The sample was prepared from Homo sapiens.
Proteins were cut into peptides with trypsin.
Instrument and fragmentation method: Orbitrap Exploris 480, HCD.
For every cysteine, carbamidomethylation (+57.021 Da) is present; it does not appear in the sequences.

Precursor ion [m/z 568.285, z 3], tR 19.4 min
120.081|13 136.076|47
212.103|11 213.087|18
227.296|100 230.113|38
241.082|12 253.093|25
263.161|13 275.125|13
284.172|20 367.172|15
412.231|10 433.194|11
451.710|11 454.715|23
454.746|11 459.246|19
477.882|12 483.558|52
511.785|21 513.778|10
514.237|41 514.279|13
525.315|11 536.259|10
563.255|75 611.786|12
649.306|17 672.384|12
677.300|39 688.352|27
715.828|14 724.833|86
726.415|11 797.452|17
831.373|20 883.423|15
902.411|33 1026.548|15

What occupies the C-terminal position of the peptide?
N = asparagine.

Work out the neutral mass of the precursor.
With 1.00728 as the proton mass, (m/z − 1.00728) × 3 = 1701.833 Da.

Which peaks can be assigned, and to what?
136.076 immonium Y, 514.237 b4, 677.300 b5, 230.113 y2, 902.411 b8, 688.352 y6, 831.373 b7, 459.246 int(AIHH), 213.087 y2-NH3, 649.306 a5, 1026.548 y10, 367.172 y3, 451.710 b8^2+, 212.103 y2-H2O, 513.778 y10^2+

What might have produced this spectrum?
- RDQNYPGAIAIHHPN (firm)

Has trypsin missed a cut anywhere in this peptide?
Yes, 1: after R1.

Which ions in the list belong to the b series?
b4, b5, b7 and b8.

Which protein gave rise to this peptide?
Protease 1 (P15636, Achromobacter lyticus), residues 342 to 356.